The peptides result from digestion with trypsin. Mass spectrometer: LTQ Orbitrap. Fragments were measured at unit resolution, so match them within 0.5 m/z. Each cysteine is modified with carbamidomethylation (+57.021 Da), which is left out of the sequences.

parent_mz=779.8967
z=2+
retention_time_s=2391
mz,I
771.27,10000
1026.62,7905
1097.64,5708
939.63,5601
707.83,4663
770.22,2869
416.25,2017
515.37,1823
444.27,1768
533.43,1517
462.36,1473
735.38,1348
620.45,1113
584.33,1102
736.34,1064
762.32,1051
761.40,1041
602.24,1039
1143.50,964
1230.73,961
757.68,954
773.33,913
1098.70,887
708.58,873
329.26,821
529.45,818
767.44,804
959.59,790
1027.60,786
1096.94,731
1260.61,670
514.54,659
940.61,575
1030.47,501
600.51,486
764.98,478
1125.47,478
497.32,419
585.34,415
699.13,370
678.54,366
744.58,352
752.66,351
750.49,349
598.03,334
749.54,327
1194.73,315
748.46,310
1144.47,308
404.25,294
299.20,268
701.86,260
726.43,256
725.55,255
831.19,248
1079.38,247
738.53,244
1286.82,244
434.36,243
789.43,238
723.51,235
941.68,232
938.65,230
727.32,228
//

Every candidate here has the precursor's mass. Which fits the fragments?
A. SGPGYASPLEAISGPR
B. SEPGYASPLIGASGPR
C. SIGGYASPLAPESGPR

Candidate A, SGPGYASPLEAISGPR.

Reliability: 99%
Assignments:
ion	m/z
precursor-H2O++	771.27
y10	1026.62
y11	1097.64
y9	939.63
y14++	707.83
y4	416.25
b6-H2O	515.37
b5-H2O	444.27
b6	533.43
b5	462.36
b7	620.45
b7-H2O	602.24
b12	1143.50
b13	1230.73
y11 isotope	1098.70
y3	329.26
y5	529.45
b10	959.59
y10 isotope	1027.60
y12	1260.61
y9 isotope	940.61
b11	1030.47
y6	600.51
b12 isotope	1144.47
b4	299.20
a5	434.36